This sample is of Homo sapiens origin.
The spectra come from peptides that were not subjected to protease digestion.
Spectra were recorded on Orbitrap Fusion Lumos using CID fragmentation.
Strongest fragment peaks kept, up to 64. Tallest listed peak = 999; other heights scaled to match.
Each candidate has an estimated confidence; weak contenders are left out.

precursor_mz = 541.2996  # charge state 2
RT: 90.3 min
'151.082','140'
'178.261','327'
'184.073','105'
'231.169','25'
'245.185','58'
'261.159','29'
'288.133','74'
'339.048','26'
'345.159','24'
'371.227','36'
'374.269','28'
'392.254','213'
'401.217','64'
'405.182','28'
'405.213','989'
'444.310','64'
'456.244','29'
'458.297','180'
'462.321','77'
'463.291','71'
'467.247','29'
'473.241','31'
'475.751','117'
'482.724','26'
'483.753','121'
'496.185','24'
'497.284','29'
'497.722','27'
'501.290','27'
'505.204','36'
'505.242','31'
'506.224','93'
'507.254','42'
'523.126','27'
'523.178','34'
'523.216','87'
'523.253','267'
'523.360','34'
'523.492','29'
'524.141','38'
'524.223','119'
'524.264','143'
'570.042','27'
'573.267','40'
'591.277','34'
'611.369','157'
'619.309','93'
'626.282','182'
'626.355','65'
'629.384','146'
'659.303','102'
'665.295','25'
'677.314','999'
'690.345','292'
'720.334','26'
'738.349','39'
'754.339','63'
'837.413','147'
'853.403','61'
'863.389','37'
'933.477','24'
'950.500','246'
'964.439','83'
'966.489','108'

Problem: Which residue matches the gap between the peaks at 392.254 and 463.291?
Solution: Observed difference: 71.037. Matching residue: alanine (A). Residue mass: 71.037.

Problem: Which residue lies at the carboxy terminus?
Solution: L/I, that is, leucine or isoleucine.

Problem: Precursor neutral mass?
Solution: Result 1080.585 Da; calc: (m/z − 1.00728) × 2.

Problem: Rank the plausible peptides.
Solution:
- IVNEYAFLL, probability 99%

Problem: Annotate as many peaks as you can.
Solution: b6+ = 690.345, b8+ = 950.500, y3+ = 392.254, b7+ = 837.413, b5+ = 619.309, y4+ = 463.291, y5+ = 626.355, y2+ = 245.185, b4+ = 456.244, b8-NH3+ = 933.477
Probable co-eluting peptide: ETIFGEWTV, 2+, precursor 541.26. Ions: y3+ = 405.213, y5+ = 591.277, b6+ = 677.314, y6+ = 738.349, b7+ = 863.389, b8+ = 964.439